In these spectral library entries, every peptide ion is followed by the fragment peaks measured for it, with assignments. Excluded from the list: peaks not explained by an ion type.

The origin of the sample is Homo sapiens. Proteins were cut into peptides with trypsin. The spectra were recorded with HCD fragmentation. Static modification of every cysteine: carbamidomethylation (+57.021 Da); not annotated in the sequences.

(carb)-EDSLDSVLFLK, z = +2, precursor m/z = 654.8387
129.102|131 (y1-H2O)
130.086|115 (y1-NH3)
145.061|401 (a1)
147.113|307 (y1)
173.056|999 (b1)
203.066|72 (internal DS)
233.165|137 (internal LF-CO)
260.197|344 (y2)
261.160|116 (internal LF)
284.124|192 (internal DSV-H2O)
288.083|460 (b2)
298.140|99 (internal DSL-H2O)
300.192|116 (internal SVL)
302.135|204 (internal DSV)
316.150|107 (internal DSL)
347.120|153 (a3)
357.104|467 (b3-H2O)
375.114|210 (b3)
407.265|536 (y3)
415.218|281 (internal LDSV)
431.174|64 (internal DSLD)
470.187|137 (b4-H2O)
520.349|380 (y4)
619.418|104 (y5)
706.449|257 (y6)
821.477|642 (y7)
934.562|182 (y8)
1021.593|126 (y9)
1136.618|166 (y10)
Probability: 99%

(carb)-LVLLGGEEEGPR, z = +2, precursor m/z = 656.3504
129.102|164 (a1)
157.097|333 (b1)
175.119|38 (y1)
185.165|46 (internal VL-CO)
199.181|36 (internal LL-CO)
213.160|57 (internal VL)
227.175|33 (internal LL)
228.134|94 (internal LGG)
228.171|52 (a2)
255.145|37 (y2-NH3)
256.166|761 (b2)
272.172|33 (y2)
312.167|47 (y3-NH3)
329.193|144 (y3)
341.219|53 (internal LLGG)
369.250|288 (b3)
458.236|60 (y4)
587.278|66 (y5)
716.321|33 (y6)
773.343|186 (y7)
812.354|25 (y8-H2O)
830.364|999 (y8)
943.448|455 (y9)
1056.533|270 (y10)
1155.604|41 (y11)
Probability: 99%

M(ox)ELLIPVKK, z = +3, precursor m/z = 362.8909
129.102|415 (y1-H2O)
130.086|35 (y1-NH3)
147.113|94 (y1)
169.133|126 (internal PV-CO)
197.128|116 (internal PV)
228.171|81 (internal VK)
236.168|405 (y4(2+))
249.090|38 (a2)
257.197|79 (y2-H2O)
258.179|24 (y2-NH3)
259.074|31 (b2-H2O)
275.208|319 (y2)
277.085|267 (b2)
292.710|29 (y5(2+))
325.223|107 (internal PVK)
326.171|194 (b3-CH4SO)
341.558|68 (prec-CH4SO(3+))
372.159|38 (b3-H2O)
374.276|144 (y3)
390.169|837 (b3)
439.255|342 (b4-CH4SO)
453.318|32 (y4-H2O)
471.329|999 (y4)
475.258|67 (a4)
503.253|215 (b4)
552.339|60 (b5-CH4SO)
584.414|55 (y5)
Probability: 99%